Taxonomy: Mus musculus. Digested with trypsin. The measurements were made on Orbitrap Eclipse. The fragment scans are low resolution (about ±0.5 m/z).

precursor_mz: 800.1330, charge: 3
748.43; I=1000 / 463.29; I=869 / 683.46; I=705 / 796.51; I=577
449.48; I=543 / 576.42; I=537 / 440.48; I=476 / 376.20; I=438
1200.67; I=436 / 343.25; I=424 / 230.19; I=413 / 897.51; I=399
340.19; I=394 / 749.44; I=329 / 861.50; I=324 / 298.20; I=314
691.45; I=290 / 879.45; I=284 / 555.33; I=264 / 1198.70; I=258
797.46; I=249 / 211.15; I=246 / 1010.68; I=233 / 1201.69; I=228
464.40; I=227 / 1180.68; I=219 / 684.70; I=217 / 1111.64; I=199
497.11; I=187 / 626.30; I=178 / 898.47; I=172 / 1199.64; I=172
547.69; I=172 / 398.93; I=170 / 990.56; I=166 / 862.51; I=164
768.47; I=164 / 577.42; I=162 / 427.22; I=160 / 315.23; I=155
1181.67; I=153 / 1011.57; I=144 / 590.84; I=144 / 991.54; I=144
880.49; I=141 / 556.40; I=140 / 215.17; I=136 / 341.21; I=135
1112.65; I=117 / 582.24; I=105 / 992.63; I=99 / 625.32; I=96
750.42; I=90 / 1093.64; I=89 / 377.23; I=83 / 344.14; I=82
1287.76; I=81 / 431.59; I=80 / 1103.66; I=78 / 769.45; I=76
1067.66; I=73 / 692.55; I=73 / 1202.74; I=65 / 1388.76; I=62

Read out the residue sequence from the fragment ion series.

The 3+ precursor at m/z 800.1330 corresponds to a neutral mass of 2397.377 Da.

y series, read from the C-terminus, beginning at water plus a proton (19.018):
y1 376.20: +357.18 = K(+229.16)
y2 463.29: +87.09 = S
y3 576.42: +113.13 = L/I
y4 691.45: +115.03 = D
y5 748.43: +56.98 = G
y6 861.50: +113.07 = L/I
y7 990.56: +129.06 = E
y8 1103.66: +113.10 = L/I
y9 1200.67: +97.01 = P
y10 1287.76: +87.09 = S
y11 1388.76: +101.00 = T
Mass difference, last y ion to MH+: 1009.62 = a gap, not read here

Here is the b series, read from the N-terminus and starting from a proton (1.007):
b1 343.25: +342.24 = L/I with the terminal +229.16
b3 555.33: +212.08 = perhaps D + P, or L/I + V (order unknown)
b4 626.30: +70.97 = A
b5 683.46: +57.16 = G
b6 796.51: +113.05 = L/I
b7 897.51: +101.00 = T
b8 1010.68: +113.17 = L/I
b9 1111.64: +100.96 = T
b10 1198.70: +87.06 = S

That gives [+229.1629]-L<212.08>AGLTLTSPLELGDLSK[+229.1629]; these steps do not settle the rest. Each L may be isoleucine.

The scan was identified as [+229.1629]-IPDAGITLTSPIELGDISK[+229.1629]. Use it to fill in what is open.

212.08: PD, 212.080 by calculation
Its calculated mass is 2397.377 Da, and the precursor gives 2397.377.

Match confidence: secure, 99%
Fragment assignments:
  748.43 y5
  463.29 y2
  683.46 b5
  796.51 b6
  449.48 b7(2+)
  576.42 y3
  376.20 y1
  1200.67 y9
  343.25 b1
  897.51 b7
  749.44 y5 13C
  861.50 y6
  691.45 y4
  879.45 b7-H2O
  555.33 b3
  1198.70 b10
  797.46 b6 13C
  1010.68 b8
  1201.69 y9 13C
  464.40 y2 13C
  1180.68 b10-H2O
  1111.64 b9
  626.30 b4
  898.47 b7 13C
  1199.64 b10 13C
  398.93 b6(2+)
  990.56 y7
  862.51 y6 13C
  768.47 a6
  577.42 y3 13C
  315.23 a1
  1181.67 b10-H2O 13C
  1011.57 b8 13C
  590.84 b10-H2O(2+)
  880.49 b7-H2O 13C
  1112.65 b9 13C
  1093.64 b9-H2O
  377.23 y1 13C
  1287.76 y10
  431.59 y6(2+)
  1103.66 y8
  692.55 y4 13C
  1388.76 y11